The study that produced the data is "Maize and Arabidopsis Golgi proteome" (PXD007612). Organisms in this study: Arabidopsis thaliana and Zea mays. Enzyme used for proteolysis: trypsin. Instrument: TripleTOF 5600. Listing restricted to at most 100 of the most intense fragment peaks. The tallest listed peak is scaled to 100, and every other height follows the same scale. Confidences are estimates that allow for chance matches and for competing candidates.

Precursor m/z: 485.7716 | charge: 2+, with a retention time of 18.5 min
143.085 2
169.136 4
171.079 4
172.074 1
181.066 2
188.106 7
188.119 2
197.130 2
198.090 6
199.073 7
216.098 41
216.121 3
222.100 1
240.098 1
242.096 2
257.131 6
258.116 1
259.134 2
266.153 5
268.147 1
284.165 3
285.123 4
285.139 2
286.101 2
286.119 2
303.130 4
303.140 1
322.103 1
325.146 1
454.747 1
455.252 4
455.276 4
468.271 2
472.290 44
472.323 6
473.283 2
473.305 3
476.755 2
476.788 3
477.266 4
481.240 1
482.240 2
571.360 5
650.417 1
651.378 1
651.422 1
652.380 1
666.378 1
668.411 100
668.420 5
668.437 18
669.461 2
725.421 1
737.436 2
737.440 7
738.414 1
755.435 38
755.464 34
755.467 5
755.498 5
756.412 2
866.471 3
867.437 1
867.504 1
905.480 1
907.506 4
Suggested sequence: SQSSIALHK - 0.90
Molecular formula: C41H71N13O14; Mass error: +4.4 ppm; Matched intensity: 51%; Bonds covered: 3 of 8; Protein match: Phytochrome (Zm00014a_021712, A0A317Y0L5); Position in protein: 133-141; Protein's organism: Zea mays; Precursor neutral mass: 969.529 Da; Order taken from the database: S1-Q2, S4-L7, H8-K9
Ions assigned:
284.17	y2
668.41	y6
755.44	y7
216.10	b2
303.13	b3
651.38	y6-NH3
737.44	y7-H2O
738.41	y7-NH3
866.47	y8-NH3
198.09	b2-H2O
199.07	b2-NH3
285.12	b3-H2O
286.10	b3-NH3
188.11	a2
476.76	p-H2O++
477.27	p-NH3++